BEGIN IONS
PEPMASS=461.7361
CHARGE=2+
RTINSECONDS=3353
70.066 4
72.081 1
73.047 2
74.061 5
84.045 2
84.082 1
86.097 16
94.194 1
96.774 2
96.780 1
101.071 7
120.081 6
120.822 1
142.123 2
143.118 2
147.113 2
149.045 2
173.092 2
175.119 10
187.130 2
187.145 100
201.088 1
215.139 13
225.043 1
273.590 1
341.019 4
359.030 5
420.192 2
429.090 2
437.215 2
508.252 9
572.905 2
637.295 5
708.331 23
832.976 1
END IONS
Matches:
1. TIAEAFDR (confidence 99%)
Chemical formula: C40H63N11O14
Calculated monoisotopic mass: 921.4556 Da
Mass error: +2.2 ppm
Bonds covered: 5 of 7
From protein: Bifunctional purine biosynthesis protein PurH (purH, P12048)
Species: Bacillus subtilis
Peak annotations:
| m/z | ion |
|---|---|
| 187.145 | a2 |
| 708.331 | y6 |
| 86.097 | immonium L/I |
| 215.139 | b2 |
| 175.119 | y1 |
| 508.252 | y4 |
| 120.081 | immonium F |
| 74.061 | a1 |
| 637.295 | y5 |
| 84.045 | immonium E-H2O |
| 173.092 | internal-AE-CO |
| 437.215 | y3 |
| 420.192 | y3-NH3 |
| 201.088 | internal-AE |

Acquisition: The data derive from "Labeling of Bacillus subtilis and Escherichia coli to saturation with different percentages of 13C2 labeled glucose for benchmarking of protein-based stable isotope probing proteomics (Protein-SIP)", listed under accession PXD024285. The study's record names Escherichia coli and Bacillus subtilis subsp. subtilis 6051-HGW. Recorded for this sample: strain: ATCC 6051; material: cells; medium: Bacillus minimal medium with glucose; treatment: glucose-2-13C labeling; dose: 0% 13C2 glucose (natural abundance). The protein sample was treated with trypsin for digestion. Which instrument and fragmentation? Q Exactive Plus and HCD.